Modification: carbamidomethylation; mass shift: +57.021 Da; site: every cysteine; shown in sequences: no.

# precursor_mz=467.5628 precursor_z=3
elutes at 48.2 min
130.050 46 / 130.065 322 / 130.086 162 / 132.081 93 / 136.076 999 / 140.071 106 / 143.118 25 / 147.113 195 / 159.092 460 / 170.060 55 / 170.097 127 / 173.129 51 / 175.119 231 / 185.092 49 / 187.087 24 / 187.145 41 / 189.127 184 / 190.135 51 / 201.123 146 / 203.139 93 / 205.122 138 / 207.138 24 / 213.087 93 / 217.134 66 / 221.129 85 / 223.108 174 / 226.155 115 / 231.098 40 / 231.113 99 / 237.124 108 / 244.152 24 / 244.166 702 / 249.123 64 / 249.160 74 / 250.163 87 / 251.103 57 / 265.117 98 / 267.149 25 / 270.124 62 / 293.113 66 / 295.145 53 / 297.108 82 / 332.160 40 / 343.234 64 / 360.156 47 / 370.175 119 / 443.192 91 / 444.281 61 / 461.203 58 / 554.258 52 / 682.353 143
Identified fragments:
y1 +K: 147.11
y2 +P: 244.17
y3 +V: 343.23
y4 +T: 444.28
b2 +ET: 231.10
y1-NH3: 130.09
y2-H2O: 226.16
b2-H2O: 213.09
b3-H2O: 360.16
b4-H2O: 461.20
int TV-CO: 173.13
int TV: 201.12
int TF-CO: 221.13
int TF-H2O: 231.11
int TY-CO: 237.12
int TF: 249.12
int TY: 265.12
int YE: 293.11
immonium Y: 136.08
immonium W: 159.09
Match: ETFTYEWTVPK
Confidence: 0.99
PTMs: none | Theoretical neutral mass: 1399.6660 Da | Intensity explained: 57% | Cleavages seen: 5 of 10 | Source protein: Ceruloplasmin (CP, F6PQ46) | Residues: 512-522 | Species: Equus caballus | Observed mass: 1399.667 Da | Order taken from the database: E1-T2, F3-W7

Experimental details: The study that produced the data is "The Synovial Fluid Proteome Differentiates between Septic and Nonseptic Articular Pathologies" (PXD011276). Biological source: Equus caballus. Sample conditions: material: synovial fluid; health: osteochondrosis; extract: ProteoMiner low-abundance protein enrichment, on-bead tryptic digest. The protease used was trypsin. Instrument for these spectra: Q Exactive.